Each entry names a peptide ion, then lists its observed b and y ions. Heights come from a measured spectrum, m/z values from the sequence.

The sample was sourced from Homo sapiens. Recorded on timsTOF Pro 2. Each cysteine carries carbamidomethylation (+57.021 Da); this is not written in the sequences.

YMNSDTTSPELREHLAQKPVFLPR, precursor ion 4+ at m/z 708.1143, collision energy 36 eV
(272.172, 26) "y2";
(295.111, 24) "b2";
(364.726, 26) "y6++";
(409.154, 42) "b3";
(428.774, 56) "y7++";
(492.803, 43) "y8++";
(496.186, 33) "b4";
(532.324, 31) "y4";
(611.213, 32) "b5";
(631.393, 38) "y5";
(698.314, 5) "b12++";
(712.261, 34) "b6";
(728.445, 100) "y6";
(856.540, 29) "y7";
(887.907, 22) "b15++";
(965.555, 9) "y16++";
(984.599, 28) "y8";
(1009.071, 63) "y17++";
(1055.636, 25) "y9";
(1059.595, 38) "y18++";
(1110.118, 28) "y19++";
(1167.632, 36) "y20++";
(1211.148, 39) "y21++";
(1268.169, 34) "y22++"

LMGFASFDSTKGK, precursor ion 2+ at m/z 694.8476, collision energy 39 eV
(245.132, 41) "b2";
(433.277, 45) "y4";
(520.309, 83) "y5";
(607.291, 42) "b6";
(635.336, 56) "y6";
(782.404, 100) "y7";
(869.386, 33) "b8";
(869.436, 53) "y8";
(940.473, 29) "y9";
(1087.542, 40) "y10";
(1144.563, 72) "y11"

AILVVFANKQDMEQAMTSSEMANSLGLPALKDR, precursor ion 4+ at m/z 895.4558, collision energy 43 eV
(298.213, 50) "b3";
(397.281, 74) "b4";
(496.349, 50) "b5";
(592.343, 60) "y11++";
(600.343, 48) "b11++";
(602.362, 73) "y5";
(643.418, 28) "b6";
(699.415, 50) "y6";
(714.455, 40) "b7";
(794.414, 48) "b14++";
(801.419, 52) "y15++";
(812.499, 31) "y7";
(829.932, 63) "b15++";
(844.935, 62) "y16++";
(869.520, 100) "y8";
(895.452, 49) "b16++";
(895.459, 55) "y17++";
(960.979, 52) "y18++";
(996.498, 50) "y19++";
(1060.527, 71) "y20++";
(1069.636, 38) "y10";
(1330.719, 46) "b12";
(1385.757, 37) "y13"

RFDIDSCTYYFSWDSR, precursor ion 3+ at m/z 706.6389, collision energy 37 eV
(262.151, 74) "y2";
(324.161, 100) "b5++";
(399.182, 51) "y6++";
(419.204, 14) "b3";
(532.288, 93) "b4";
(563.257, 57) "y4";
(647.315, 32) "b5";
(650.289, 78) "y5";
(661.280, 50) "b10++";
(734.347, 79) "b6";
(797.358, 53) "y6";
(894.377, 43) "b7";
(960.421, 26) "y7";
(995.425, 56) "b8";
(1123.484, 61) "y8";
(1158.488, 46) "b9";
(1321.552, 41) "b10"

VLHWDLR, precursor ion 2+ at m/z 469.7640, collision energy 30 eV
(288.203, 65) "y2";
(589.309, 31) "y4";
(651.325, 59) "b5";
(726.368, 78) "y5";
(839.452, 100) "y6"

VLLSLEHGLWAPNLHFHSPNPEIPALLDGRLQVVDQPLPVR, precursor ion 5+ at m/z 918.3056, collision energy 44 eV
(326.244, 9) "b3";
(412.735, 38) "y7++";
(413.276, 20) "b4";
(526.360, 15) "b5";
(575.833, 40) "y10++";
(581.377, 14) "y5";
(655.403, 26) "b6";
(709.436, 26) "y6";
(710.425, 23) "y12++";
(738.936, 61) "y13++";
(792.461, 16) "b7";
(796.449, 32) "y14++";
(824.462, 20) "y7";
(840.965, 31) "b15++";
(849.483, 18) "b8";
(852.991, 28) "y15++";
(909.533, 15) "y16++";
(914.499, 24) "b16++";
(923.531, 56) "y8";
(945.052, 19) "y17++";
(962.567, 4) "b9";
(993.578, 100) "y18++";
(1022.599, 31) "y9";
(1026.544, 27) "b18++";
(1050.120, 29) "y19++";
(1114.642, 24) "y20++";
(1132.092, 42) "b20++";
(1148.646, 20) "b10";
(1150.658, 23) "y10";
(1163.168, 26) "y21++";
(1219.683, 18) "b11";
(1245.140, 30) "b22++";
(1263.742, 7) "y11";
(1268.716, 25) "y23++";
(1301.682, 54) "b23++"

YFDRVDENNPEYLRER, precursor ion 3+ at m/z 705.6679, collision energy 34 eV
(368.709, 77) "y5++";
(538.778, 100) "y8++";
(595.799, 85) "y9++";
(660.321, 46) "y10++";
(717.834, 51) "y11++";
(736.410, 31) "y5";
(767.368, 50) "y12++";
(796.362, 78) "b6";
(865.453, 48) "y6";
(925.405, 62) "b7";
(1076.548, 38) "y8";
(1153.491, 42) "b9";
(1379.586, 19) "b11"

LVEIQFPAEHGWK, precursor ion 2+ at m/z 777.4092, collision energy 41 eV
(342.202, 95) "b3";
(390.214, 47) "y3";
(527.273, 36) "y4";
(583.345, 100) "b5";
(656.315, 30) "y5";
(727.352, 38) "y6";
(730.413, 25) "b6";
(824.405, 41) "y7";
(971.473, 38) "y8";
(1099.532, 50) "y9";
(1212.616, 82) "y10";
(1341.659, 19) "y11"

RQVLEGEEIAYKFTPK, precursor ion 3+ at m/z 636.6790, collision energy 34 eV
(342.195, 38) "b6++";
(345.213, 34) "y3";
(384.235, 42) "b3";
(392.224, 41) "y6++";
(484.284, 100) "y8++";
(492.282, 35) "y4";
(497.319, 57) "b4";
(548.805, 31) "y9++";
(620.377, 52) "y5";
(626.362, 46) "b5";
(683.383, 66) "b6";
(708.878, 51) "b12++";
(782.412, 57) "b13++";
(783.440, 45) "y6";
(812.426, 52) "b7";
(812.435, 5) "y14++";
(832.936, 36) "b14++";
(854.477, 82) "y7";
(941.469, 59) "b8";
(967.561, 46) "y8";
(1054.553, 17) "b9";
(1096.604, 19) "y9";
(1125.590, 24) "b10";
(1288.653, 10) "b11"